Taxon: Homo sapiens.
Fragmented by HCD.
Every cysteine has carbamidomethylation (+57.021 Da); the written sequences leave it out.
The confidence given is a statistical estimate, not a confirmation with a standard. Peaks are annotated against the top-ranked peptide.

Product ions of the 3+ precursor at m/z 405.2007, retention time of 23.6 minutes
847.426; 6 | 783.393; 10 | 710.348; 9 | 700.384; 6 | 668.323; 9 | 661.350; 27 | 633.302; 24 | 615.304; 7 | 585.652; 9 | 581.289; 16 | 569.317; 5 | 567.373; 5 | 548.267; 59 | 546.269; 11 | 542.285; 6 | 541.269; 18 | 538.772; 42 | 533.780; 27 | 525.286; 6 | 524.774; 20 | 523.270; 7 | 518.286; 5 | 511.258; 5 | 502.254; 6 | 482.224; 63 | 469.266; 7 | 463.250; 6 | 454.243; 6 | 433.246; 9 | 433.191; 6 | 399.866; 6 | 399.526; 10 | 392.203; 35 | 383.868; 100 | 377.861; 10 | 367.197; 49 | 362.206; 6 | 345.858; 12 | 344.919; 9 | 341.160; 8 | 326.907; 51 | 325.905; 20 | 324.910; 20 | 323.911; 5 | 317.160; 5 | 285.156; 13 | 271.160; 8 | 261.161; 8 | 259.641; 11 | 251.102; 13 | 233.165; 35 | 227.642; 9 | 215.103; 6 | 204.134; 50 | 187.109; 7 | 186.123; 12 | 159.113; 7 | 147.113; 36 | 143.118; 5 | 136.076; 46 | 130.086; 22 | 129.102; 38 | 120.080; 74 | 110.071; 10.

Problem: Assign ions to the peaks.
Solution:
y1-H2O: 129.102
y1-NH3: 130.086
imm. Y: 136.076
y1: 147.113
y2-H2O: 186.123
y2-NH3: 187.109
y2: 204.134
y3: 367.197
precursor-CH4SO^3: 383.868
precursor-NH3^3: 399.526
b3: 433.191
y4: 482.224
y9-H2O^2: 524.774
y9^2: 533.780
b4: 546.269
y5: 581.289
b5: 633.302
y6: 668.323

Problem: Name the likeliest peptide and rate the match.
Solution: M[Oxidation]ERLSVDYGK
Conf.: 99%

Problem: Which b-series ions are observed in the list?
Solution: b3, b4 and b5.

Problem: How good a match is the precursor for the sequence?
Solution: m/z calculated: 405.2009. Resulting error: -0.5 ppm.

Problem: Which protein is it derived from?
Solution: Tubulin alpha-1A chain (TUBA1A, Q71U36), residues 154 to 163 (not unique: other genes encoding it, 5).